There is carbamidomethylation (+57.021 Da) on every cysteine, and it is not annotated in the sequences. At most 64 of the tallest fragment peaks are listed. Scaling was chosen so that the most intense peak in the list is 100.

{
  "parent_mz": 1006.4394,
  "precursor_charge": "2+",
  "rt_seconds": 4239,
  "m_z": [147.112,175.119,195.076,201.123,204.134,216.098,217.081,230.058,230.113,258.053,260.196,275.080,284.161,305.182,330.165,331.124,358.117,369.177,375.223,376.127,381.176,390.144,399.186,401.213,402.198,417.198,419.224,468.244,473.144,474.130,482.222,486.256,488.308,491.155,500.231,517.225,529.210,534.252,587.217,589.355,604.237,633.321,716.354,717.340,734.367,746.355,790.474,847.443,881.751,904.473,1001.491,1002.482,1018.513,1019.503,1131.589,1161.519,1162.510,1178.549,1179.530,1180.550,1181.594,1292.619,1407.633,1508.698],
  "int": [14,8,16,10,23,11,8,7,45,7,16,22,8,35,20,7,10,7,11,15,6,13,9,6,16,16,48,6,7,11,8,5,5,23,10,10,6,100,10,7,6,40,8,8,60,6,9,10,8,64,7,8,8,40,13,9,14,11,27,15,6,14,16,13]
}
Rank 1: TQCNTDLCN(+0.98)GLTVDNTGK [secure, 99%]
Modifications: deamidation on N9
Calculated monoisotopic mass: 2010.8623 Da
Precursor mass error: +1.0 ppm
Share of listed intensity explained: 75%
Cleavages seen: 16 of 17
Stretches of unproven order: T1-Q2
Explained peaks:
147.112,y1
201.123,TV internal
204.134,y2
216.098,NT internal
217.081,TD internal
230.113,b2
275.080,CN internal
305.182,y3
330.165,TDL internal
331.124,NTD internal
358.117,CNT-H2O internal
376.127,CNT internal
390.144,b3
401.213,y4-H2O
402.198,y4-NH3
419.224,y4
491.155,CNTD internal
517.225,y5-NH3
534.252,y5
587.217,b5-H2O
633.321,y6
716.354,y7-H2O
717.340,y7-NH3
734.367,y7
847.443,y8
904.473,y9
1001.491,y10-H2O
1002.482,y10-NH3
1019.503,y10
1161.519,y11-H2O
1162.510,y11-NH3
1179.530,y11
1292.619,y12
1407.633,y13
1508.698,y14

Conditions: Sample: Schistosoma mansoni. The sample: material: male posterior third (back end); time: adult, 45 days after mouse infection; sex: male. The protein sample was treated with trypsin for digestion.